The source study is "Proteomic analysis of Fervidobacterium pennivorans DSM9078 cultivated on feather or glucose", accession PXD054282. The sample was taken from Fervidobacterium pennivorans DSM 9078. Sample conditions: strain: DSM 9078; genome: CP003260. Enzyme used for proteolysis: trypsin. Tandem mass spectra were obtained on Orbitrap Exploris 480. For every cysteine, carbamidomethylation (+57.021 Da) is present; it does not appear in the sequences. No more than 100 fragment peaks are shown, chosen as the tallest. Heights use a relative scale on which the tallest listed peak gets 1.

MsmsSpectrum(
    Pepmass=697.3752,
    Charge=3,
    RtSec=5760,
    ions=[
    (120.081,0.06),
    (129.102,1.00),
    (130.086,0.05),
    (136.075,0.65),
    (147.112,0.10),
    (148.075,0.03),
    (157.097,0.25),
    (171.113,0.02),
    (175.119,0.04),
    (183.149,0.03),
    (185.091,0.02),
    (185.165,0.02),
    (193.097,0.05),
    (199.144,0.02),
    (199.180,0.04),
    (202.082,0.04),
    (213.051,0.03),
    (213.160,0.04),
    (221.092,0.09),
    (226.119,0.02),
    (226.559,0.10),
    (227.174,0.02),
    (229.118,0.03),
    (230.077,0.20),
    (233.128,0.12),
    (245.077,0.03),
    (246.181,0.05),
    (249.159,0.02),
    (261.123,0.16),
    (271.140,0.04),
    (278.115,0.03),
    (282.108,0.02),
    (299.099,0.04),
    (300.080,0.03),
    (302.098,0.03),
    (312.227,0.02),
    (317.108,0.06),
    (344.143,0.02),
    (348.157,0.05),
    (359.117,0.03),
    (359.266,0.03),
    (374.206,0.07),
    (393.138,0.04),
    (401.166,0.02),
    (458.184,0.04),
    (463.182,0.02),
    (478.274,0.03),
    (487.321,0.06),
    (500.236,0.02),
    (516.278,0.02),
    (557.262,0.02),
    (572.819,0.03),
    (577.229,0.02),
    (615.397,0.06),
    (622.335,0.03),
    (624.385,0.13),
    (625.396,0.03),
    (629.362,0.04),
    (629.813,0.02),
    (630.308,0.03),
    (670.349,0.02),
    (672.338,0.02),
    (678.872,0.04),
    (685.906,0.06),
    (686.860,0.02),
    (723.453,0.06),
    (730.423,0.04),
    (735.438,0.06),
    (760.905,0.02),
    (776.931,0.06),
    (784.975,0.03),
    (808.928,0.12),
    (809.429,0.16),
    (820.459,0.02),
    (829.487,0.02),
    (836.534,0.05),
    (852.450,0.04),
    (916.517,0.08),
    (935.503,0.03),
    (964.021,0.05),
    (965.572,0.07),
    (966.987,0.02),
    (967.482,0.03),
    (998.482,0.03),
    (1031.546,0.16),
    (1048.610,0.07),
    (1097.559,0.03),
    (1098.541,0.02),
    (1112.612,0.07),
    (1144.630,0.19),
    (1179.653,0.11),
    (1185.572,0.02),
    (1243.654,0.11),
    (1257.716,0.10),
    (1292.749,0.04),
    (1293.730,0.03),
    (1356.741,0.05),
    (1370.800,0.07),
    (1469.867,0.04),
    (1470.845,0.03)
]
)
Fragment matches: 175.119: y1; 615.397: y5; 730.423: y6; 829.487: y7; 916.517: y8; 1031.546: y9; 516.278: y9^2+; 1144.630: y10; 572.819: y10^2+; 1257.716: y11; 629.362: y11^2+; 1370.800: y12; 685.906: y12^2+; 1469.867: y13; 735.438: y13^2+; 784.975: y14^2+; 964.021: y18^2+; 221.092: b2; 278.115: b3; 393.138: b4; 193.097: a2; 230.077: int. GGD; 302.098: int. GDE; 312.227: int. VVL; 344.143: int. DEV; 359.117: int. GGDE; 401.166: int. GDEV; 136.075: immonium Y
First choice: YGGDEVVLIIDSVDKNVVR, probability 99%
Monoisotopic mass: 2089.1055 Da | Precursor error: -0.8 ppm | Share of listed intensity explained: 34% | Measured neutral mass: 2089.104 Da | Residues whose order the peaks leave open: K15-V18
Further peaks fit a co-eluting peptide: GVNDSPYIMM(+15.99)ELVHQLVK, 3+, precursor 697.02. Ions: 147.112: y1; 157.097: b2; 246.181: y2; 271.140: b3; 359.266: y3; 487.321: y4; 624.385: y5; 723.453: y6; 836.534: y7; 965.572: y8; 1112.612: y9; 1243.654: y10; 1356.741: y11